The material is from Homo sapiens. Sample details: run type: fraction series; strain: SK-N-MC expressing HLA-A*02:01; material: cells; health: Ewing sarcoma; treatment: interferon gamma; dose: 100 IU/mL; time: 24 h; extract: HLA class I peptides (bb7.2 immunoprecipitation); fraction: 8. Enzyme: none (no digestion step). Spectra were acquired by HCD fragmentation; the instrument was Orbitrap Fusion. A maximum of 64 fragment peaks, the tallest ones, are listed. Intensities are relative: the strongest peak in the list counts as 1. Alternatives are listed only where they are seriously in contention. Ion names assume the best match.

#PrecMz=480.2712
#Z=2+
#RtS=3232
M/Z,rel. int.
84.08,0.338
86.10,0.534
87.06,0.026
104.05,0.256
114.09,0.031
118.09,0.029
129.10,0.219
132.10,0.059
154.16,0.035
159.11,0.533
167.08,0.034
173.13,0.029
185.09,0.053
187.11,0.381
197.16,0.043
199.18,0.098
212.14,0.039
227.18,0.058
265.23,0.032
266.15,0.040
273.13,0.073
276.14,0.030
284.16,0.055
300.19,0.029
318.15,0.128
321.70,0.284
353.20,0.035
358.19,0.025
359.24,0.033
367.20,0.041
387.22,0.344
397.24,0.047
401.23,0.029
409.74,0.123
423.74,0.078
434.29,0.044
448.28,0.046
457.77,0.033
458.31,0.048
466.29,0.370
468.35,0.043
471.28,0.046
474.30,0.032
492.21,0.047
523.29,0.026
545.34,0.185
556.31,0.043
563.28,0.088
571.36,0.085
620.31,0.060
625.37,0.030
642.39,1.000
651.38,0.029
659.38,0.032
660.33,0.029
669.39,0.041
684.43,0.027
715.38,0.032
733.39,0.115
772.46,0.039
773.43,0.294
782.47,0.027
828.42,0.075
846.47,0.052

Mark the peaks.
642.39 → y6
86.10 → imm. L/I
159.11 → a2
187.11 → b2
387.22 → y7(2+)
773.43 → y7
321.70 → y6(2+)
104.05 → imm. M
545.34 → y5
318.15 → b3
284.16 → internal PSV
185.09 → internal PS
458.31 → y4
266.15 → internal PSV-H2O
167.08 → internal PS-H2O
359.24 → y3
625.37 → y6-NH3

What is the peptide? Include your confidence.
  SVMPSVIRA (firm, 99%)
Further peaks fit a co-eluting peptide: KTFDAPPAL (2+, m/z 480.26): y1 132.10, y3 300.19, y4 397.24, b5 563.28, b6 660.33, b8 828.42